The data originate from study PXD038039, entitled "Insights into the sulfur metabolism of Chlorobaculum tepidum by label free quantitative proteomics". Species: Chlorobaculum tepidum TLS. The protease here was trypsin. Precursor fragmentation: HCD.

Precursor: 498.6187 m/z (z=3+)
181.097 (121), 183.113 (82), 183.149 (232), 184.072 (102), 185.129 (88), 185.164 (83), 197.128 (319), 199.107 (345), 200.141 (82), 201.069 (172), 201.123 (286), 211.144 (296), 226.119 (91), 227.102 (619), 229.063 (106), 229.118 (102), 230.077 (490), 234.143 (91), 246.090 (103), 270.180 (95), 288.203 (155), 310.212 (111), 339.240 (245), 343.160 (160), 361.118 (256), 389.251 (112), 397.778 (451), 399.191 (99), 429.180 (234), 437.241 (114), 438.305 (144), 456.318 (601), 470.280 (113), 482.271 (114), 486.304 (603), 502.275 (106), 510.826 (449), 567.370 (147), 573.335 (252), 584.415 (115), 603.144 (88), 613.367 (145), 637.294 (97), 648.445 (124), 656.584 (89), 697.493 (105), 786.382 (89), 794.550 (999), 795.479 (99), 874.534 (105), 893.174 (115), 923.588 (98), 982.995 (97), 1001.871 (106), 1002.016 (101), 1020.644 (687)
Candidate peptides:
* MNDLPEPLKPLVK | high, 99%
Mods: none | Molecular formula: C68H116N16O19S | Theoretical neutral mass: 1492.8323 Da | From protein: ATP synthase subunit alpha (atpA, Q8KAW8) | Position in protein: 316-328 | Observed mass: 1492.834 Da | Order not fixed by the main ion series: M1-N2, P10-K13
Interpreted peaks: y7 at 794.550, y9 at 1020.644, y4 at 456.318, y7^2 at 397.778, y9^2 at 510.826, b3 at 361.118, PLK internal at 339.240, NDL internal at 343.160, y10^2 at 567.370, y4-H2O at 438.305, PLKPLV internal at 648.445, y5 at 584.415, LPEP internal at 437.241, PLV internal at 310.212, b2-NH3 at 229.063, y6 at 697.493, b2 at 246.090, y8 at 923.588